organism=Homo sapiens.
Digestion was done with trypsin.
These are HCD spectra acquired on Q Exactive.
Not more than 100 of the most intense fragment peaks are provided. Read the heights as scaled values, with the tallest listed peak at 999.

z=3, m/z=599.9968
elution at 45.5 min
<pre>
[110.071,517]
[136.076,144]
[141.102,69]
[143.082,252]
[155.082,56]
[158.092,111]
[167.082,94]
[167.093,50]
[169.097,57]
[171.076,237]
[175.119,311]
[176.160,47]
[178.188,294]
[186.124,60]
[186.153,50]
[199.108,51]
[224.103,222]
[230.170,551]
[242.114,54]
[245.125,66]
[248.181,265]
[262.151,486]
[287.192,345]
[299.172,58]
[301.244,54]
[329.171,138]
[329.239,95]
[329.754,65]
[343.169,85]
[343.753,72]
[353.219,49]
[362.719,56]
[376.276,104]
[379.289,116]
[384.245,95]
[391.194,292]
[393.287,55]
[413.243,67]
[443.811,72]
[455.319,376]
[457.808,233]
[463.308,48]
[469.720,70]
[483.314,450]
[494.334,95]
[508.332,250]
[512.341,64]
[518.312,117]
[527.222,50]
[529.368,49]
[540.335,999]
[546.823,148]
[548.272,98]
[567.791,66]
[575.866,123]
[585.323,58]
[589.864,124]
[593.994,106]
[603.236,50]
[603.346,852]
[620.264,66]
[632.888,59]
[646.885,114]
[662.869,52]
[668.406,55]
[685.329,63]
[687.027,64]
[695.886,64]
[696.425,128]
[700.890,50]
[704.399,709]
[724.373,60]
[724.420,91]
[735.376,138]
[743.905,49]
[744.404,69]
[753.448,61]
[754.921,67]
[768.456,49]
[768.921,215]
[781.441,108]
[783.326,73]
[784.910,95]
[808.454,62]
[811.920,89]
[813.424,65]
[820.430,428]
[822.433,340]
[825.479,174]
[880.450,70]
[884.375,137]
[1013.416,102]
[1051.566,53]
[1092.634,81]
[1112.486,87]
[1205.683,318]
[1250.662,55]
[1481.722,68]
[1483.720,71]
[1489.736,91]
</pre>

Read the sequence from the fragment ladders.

Precursor m/z 599.9968 at 3+ works out to 1796.969 Da neutral mass.

y ions in order from the C-terminus, measured from water plus a proton (19.018):
y1 175.119: +156.101 = R
y2 262.151: +87.032 = S
y3 391.194: +129.043 = E
y5 620.264: +229.070 = maybe D + N; order not shown
y6 783.326: +163.062 = Y
y7 884.375: +101.049 = T
y8 1013.416: +129.041 = E
y9 1112.486: +99.070 = V
Subtracting the last y ion from MH+: 685.49 = maybe K(+229.16) + V, after taking off the terminal +229.16; order not shown

From these steps alone: {685.49}VETY{229.070}ESR.

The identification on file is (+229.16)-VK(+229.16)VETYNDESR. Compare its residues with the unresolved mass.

(+229.16)-VK(+229.16) weighs 685.489, for the gap of 685.49.
ND weighs 229.070, for the gap of 229.070.
The peptide's calculated mass is 1796.967 Da.

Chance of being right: 99%
Ion assignments: immonium Y = 136.076, y1-NH3 = 158.092, y1 = 175.119, whole tag = 230.170, y2-NH3 = 245.125, y2 = 262.151, a1 = 301.244, b1 = 329.239, b2²⁺ = 343.753, y3 = 391.194, b3²⁺ = 393.287, b4²⁺ = 457.808, b5²⁺ = 508.332, b6²⁺ = 589.864, precursor-H2O³⁺ = 593.994, y5-NH3 = 603.236, y5 = 620.264, b7²⁺ = 646.885, b8-NH3²⁺ = 695.886, b8²⁺ = 704.399, y10²⁺ = 735.376, b9²⁺ = 768.921, y6 = 783.326, y7 = 884.375, y8 = 1013.416, y9 = 1112.486